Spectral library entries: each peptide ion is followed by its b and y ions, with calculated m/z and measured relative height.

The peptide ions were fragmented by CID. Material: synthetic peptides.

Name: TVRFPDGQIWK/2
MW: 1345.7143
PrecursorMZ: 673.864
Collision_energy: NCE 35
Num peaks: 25
201.123 1 b(2)
301.176 1 b(5)++
316.182 7 y(5)++
333.192 36 y(2)
357.224 8 b(3)
387.201 1 b(7)++
422.222 1 y(7)++
446.276 9 y(3)
451.230 5 b(8)++
504.293 7 b(4)
507.772 7 b(9)++
573.806 7 y(9)++
574.335 7 y(4)
600.812 16 b(10)++
623.341 3 y(10)++
631.356 86 y(5)
716.373 100 b(6)
746.383 1 y(6)
773.394 4 b(7)
843.436 11 y(7)
901.453 32 b(8)
990.504 14 y(8)
1014.537 93 b(9)
1146.605 3 y(9)
1200.616 28 b(10)

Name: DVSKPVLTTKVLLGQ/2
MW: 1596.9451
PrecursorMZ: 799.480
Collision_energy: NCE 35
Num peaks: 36
302.135 3 b(3)
317.182 3 y(3)
370.221 1 b(7)++
430.230 8 b(4)
430.266 8 y(4)
471.269 1 b(9)++
527.282 2 b(5)
529.334 3 y(5)
535.316 1 b(10)++
536.342 1 y(10)++
584.850 5 b(11)++
584.869 5 y(11)++
626.351 12 b(6)
641.392 11 b(12)++
648.916 10 y(12)++
657.429 9 y(6)
692.432 12 y(13)++
697.935 26 b(13)++
726.445 17 b(14)++
739.435 26 b(7)
741.966 16 y(14)++
758.477 9 y(7)
840.483 9 b(8)
859.525 15 y(8)
941.530 10 b(9)
972.609 11 y(9)
1069.625 8 b(10)
1071.677 3 y(10)
1168.694 100 b(11)
1168.730 100 y(11)
1281.778 16 b(12)
1296.825 1 y(12)
1383.857 1 y(13)
1394.862 4 b(13)
1451.883 3 b(14)
1482.925 1 y(14)

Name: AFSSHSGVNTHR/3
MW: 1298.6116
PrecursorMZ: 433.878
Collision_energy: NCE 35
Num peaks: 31
156.593 1 y(2)++
175.119 2 y(1)
207.116 1 y(3)++
219.113 10 b(2)
264.138 2 y(4)++
306.145 1 b(3)
309.138 1 b(6)++
312.178 3 y(2)
313.672 1 y(5)++
337.648 1 b(7)++
342.183 1 y(6)++
385.699 5 y(7)++
387.182 2 b(8)++
393.177 1 b(4)
413.226 8 y(3)
444.204 1 b(9)++
454.228 7 y(8)++
494.728 1 b(10)++
497.744 7 y(9)++
527.268 5 y(4)
530.236 2 b(5)
541.260 100 y(10)++
563.257 1 b(11)++
614.794 10 y(11)++
617.268 1 b(6)
626.337 1 y(5)
674.289 1 b(7)
683.358 1 y(6)
770.390 1 y(7)
773.358 1 b(8)
907.449 1 y(8)

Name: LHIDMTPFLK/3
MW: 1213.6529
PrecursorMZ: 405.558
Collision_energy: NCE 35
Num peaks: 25
126.079 1 b(2)++
147.113 3 y(1)
204.136 1 y(3)++
240.134 1 b(4)++
251.150 7 b(2)
252.663 52 y(4)++
260.197 2 y(2)
303.186 6 y(5)++
305.655 4 b(5)++
356.178 82 b(6)++
364.234 1 b(3)
368.707 2 y(6)++
404.705 1 b(7)++
407.265 1 y(3)
426.220 1 y(7)++
478.239 1 b(8)++
479.261 3 b(4)
504.318 100 y(4)
551.292 4 y(9)++
605.366 5 y(5)
610.302 18 b(5)
711.349 16 b(6)
736.406 1 y(6)
851.433 1 y(7)
955.471 1 b(8)

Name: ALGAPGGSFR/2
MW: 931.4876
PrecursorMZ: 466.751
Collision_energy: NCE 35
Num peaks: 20
175.119 2 y(1)
185.128 9 b(2)
242.150 15 b(3)
262.135 1 y(5)++
310.661 6 y(6)++
313.187 47 b(4)
322.187 1 y(2)
346.180 1 y(7)++
374.690 2 y(8)++
409.219 1 y(3)
410.240 2 b(5)
431.233 4 y(9)++
523.262 1 y(5)
524.283 1 b(7)
611.315 1 b(8)
620.315 100 y(6)
691.352 2 y(7)
748.374 29 y(8)
758.383 1 b(9)
861.458 1 y(9)

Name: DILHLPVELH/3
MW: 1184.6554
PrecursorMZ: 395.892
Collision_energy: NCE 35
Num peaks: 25
135.084 1 y(2)++
156.077 2 y(1)
199.605 1 y(3)++
229.118 8 b(2)
249.140 1 y(4)++
269.161 1 y(2)
296.676 1 b(5)++
297.666 3 y(5)++
342.202 1 b(3)
345.203 1 b(6)++
354.208 1 y(6)++
398.203 1 y(3)
422.737 2 y(7)++
459.258 1 b(8)++
479.261 100 b(4)
479.279 100 y(8)++
497.272 1 y(4)
515.800 1 b(9)++
535.821 1 y(9)++
592.345 1 b(5)
594.325 3 y(5)
689.398 1 b(6)
707.409 2 y(6)
788.466 1 b(7)
917.509 1 b(8)

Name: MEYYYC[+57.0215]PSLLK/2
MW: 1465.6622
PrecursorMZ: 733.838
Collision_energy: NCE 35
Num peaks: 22
260.197 3 y(2)
261.090 26 b(2)
373.281 3 y(3)
424.154 37 b(3)
440.733 1 y(7)++
460.313 2 y(4)
522.265 1 y(8)++
557.366 39 y(5)
587.217 22 b(4)
603.797 36 y(9)++
668.318 4 y(10)++
717.396 60 y(6)
750.280 11 b(5)
880.460 100 y(7)
910.311 24 b(6)
1007.364 1 b(7)
1043.523 68 y(8)
1094.396 2 b(8)
1206.586 86 y(9)
1207.480 32 b(9)
1320.564 12 b(10)
1335.629 5 y(10)

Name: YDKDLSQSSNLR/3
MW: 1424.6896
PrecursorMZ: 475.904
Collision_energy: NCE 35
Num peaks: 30
175.119 3 y(1)
204.100 1 b(3)++
245.143 3 y(4)++
279.098 19 b(2)
288.203 13 y(2)
288.659 13 y(5)++
318.155 3 b(5)++
352.688 26 y(6)++
361.671 15 b(6)++
396.204 8 y(7)++
402.246 26 y(3)
407.193 4 b(3)
425.701 48 b(7)++
452.746 3 y(8)++
469.217 6 b(8)++
489.278 48 y(4)
510.259 1 y(9)++
512.733 2 b(9)++
522.219 3 b(4)
574.307 45 y(10)++
576.310 100 y(5)
626.296 3 b(11)++
631.820 27 y(11)++
635.304 14 b(5)
704.369 14 y(6)
722.336 25 b(6)
791.401 1 y(7)
850.394 7 b(7)
937.426 1 b(8)
1019.512 1 y(9)

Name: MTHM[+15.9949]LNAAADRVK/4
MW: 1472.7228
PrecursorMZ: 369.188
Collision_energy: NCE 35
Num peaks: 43
147.113 1 y(1)
173.108 1 y(4)+++
185.581 1 b(3)++
201.645 4 y(3)++
220.466 1 y(6)+++
233.095 1 b(2)
244.145 1 y(7)+++
246.181 1 y(2)
259.099 1 b(4)++
259.158 1 y(4)++
282.159 2 y(8)+++
294.677 5 y(5)++
315.641 1 b(5)++
319.854 1 y(9)+++
330.195 9 y(6)++
365.714 1 y(7)++
372.662 1 b(6)++
402.282 2 y(3)
408.181 3 b(7)++
410.190 1 b(11)+++
414.552 11 y(11)+++
422.735 8 y(8)++
443.213 4 b(12)+++
443.699 4 b(8)++
448.235 100 y(12)+++
479.218 3 b(9)++
479.277 3 y(9)++
517.190 3 b(4)
517.309 3 y(4)
536.731 1 b(10)++
552.795 5 y(10)++
588.346 5 y(5)
614.782 1 b(11)++
621.325 1 y(11)++
630.274 1 b(5)
659.383 1 y(6)
664.316 1 b(12)++
671.848 1 y(12)++
730.421 1 y(7)
744.317 1 b(6)
815.354 1 b(7)
844.464 1 y(8)
886.391 1 b(8)

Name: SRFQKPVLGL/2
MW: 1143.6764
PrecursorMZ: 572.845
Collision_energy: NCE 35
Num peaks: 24
189.123 5 y(2)
244.140 10 b(2)
302.207 16 y(3)
313.715 1 y(6)++
324.185 1 b(5)++
372.711 3 b(6)++
377.745 1 y(7)++
391.209 7 b(3)
401.276 2 y(4)
422.245 28 b(7)++
451.279 2 y(8)++
478.787 68 b(8)++
498.329 58 y(5)
507.298 19 b(9)++
519.267 61 b(4)
529.329 1 y(9)++
626.424 9 y(6)
647.362 100 b(5)
744.415 4 b(6)
754.482 1 y(7)
843.484 52 b(7)
901.551 8 y(8)
956.568 4 b(8)
1013.589 1 b(9)

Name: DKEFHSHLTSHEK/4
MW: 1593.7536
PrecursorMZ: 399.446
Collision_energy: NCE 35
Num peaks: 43
147.113 9 y(1)
187.090 1 b(3)++
201.103 1 y(5)+++
207.111 5 y(3)++
244.129 11 b(2)
248.782 3 b(6)+++
250.627 8 y(4)++
260.624 1 b(4)++
276.155 20 y(2)
284.484 6 y(7)+++
294.468 2 b(7)+++
301.151 16 y(5)++
313.495 14 y(8)+++
329.153 19 b(5)++
332.163 4 b(8)+++
357.693 35 y(6)++
359.181 5 y(9)+++
373.172 44 b(3)
394.856 2 b(10)+++
408.204 66 y(10)+++
413.214 11 y(3)
426.222 16 y(7)++
440.542 11 b(11)+++
441.199 66 b(7)++
451.218 26 y(11)+++
469.738 39 y(8)++
483.557 100 b(12)+++
493.916 9 y(12)+++
497.741 31 b(8)++
500.246 48 y(4)
520.240 7 b(4)
538.268 13 y(9)++
548.265 6 b(9)++
591.781 5 b(10)++
601.294 25 y(5)
657.299 5 b(5)
660.310 7 b(11)++
676.323 1 y(11)++
714.378 3 y(6)
724.831 1 b(12)++
744.331 2 b(6)
851.437 1 y(7)
994.474 1 b(8)

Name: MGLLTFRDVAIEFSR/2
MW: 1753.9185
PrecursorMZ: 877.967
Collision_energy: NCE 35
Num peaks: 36
262.151 2 y(2)
302.153 8 b(3)
409.219 31 y(3)
410.231 6 b(7)++
411.229 2 y(7)++
415.237 5 b(4)
467.744 2 b(8)++
516.285 6 b(5)
517.279 1 b(9)++
538.262 13 y(4)
609.339 8 b(11)++
620.328 12 y(10)++
651.346 13 y(5)
663.353 8 b(6)
670.852 7 y(11)++
673.860 10 b(12)++
722.383 35 y(6)
727.394 8 y(12)++
747.395 18 b(13)++
790.911 20 b(14)++
812.446 31 y(14)++
819.455 29 b(7)
821.452 100 y(7)
934.482 57 b(8)
936.479 37 y(8)
1033.550 20 b(9)
1092.580 7 y(9)
1104.587 26 b(10)
1217.671 37 b(11)
1239.648 3 y(10)
1340.696 3 y(11)
1346.714 54 b(12)
1453.780 3 y(12)
1493.782 11 b(13)
1566.864 1 y(13)
1580.814 14 b(14)